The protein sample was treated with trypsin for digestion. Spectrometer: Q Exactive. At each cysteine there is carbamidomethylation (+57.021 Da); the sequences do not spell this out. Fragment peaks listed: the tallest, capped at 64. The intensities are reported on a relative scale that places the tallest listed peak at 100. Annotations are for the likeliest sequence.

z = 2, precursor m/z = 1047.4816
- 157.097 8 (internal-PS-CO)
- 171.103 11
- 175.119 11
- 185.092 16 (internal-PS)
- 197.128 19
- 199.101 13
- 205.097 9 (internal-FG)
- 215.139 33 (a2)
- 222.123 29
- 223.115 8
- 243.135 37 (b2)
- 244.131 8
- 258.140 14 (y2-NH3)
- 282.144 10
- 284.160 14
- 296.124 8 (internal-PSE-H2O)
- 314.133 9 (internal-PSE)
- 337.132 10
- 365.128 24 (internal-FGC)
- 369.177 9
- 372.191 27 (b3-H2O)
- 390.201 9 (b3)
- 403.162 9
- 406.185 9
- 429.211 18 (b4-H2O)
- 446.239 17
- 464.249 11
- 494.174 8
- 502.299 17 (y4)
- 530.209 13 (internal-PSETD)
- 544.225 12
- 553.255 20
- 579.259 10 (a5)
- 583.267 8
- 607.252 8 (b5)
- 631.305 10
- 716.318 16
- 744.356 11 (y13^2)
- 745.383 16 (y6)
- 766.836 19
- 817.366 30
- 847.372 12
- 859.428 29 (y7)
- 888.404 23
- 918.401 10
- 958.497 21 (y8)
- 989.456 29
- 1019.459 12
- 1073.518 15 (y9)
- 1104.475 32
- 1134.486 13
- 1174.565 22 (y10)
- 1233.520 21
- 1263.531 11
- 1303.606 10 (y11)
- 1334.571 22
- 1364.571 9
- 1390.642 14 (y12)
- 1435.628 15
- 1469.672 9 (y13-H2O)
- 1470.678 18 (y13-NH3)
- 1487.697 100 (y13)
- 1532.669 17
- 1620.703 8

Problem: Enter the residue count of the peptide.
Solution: Number of residues: 18.

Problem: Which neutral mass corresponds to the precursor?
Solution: First m/z − 1.00728, then × 2: 2092.949 Da.

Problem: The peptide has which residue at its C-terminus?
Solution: Lysine, K.

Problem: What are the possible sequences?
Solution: ELFGCPSETDVNNENLQK (99%)

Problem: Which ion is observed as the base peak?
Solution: The peak at m/z 1487.697 comes from y13, that is, the last 13 residues (PSETDVNNENLQK), charge 1+.